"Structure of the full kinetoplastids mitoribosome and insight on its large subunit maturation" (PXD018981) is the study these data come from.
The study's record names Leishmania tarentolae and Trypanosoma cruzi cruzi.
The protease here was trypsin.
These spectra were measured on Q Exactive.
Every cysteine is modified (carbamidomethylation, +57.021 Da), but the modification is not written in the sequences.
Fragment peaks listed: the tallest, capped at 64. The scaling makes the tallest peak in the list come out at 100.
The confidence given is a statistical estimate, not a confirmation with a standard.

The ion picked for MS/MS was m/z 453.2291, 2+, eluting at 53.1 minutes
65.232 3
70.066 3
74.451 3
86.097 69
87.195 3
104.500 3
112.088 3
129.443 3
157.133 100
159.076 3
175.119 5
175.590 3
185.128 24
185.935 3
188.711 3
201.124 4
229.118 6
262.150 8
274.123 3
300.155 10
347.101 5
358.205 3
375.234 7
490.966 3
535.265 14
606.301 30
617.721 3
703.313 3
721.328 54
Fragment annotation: 157.133 (a2), 86.097 (imm. L/I), 721.328 (y6), 606.301 (y5), 185.128 (b2), 535.265 (y4), 300.155 (b3), 262.150 (y2), 375.234 (y3), 229.118 (internal-LD), 175.119 (y1), 347.101 (internal-DAC), 201.124 (internal-LS), 703.313 (y6-18), 358.205 (y3-17), 274.123 (internal-CL), 112.088 (imm. R-17)
Candidate peptides:
1. ALDACLSR [secure]
Modifications: only the fixed ones
Elemental formula: C36H64N12O13S
Calculated monoisotopic mass: 904.4437 Da
Matched intensity: 91%
Bond coverage: 6 of 7
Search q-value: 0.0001
Precursor neutral mass: 904.444 Da
Order taken from the database: A1-L2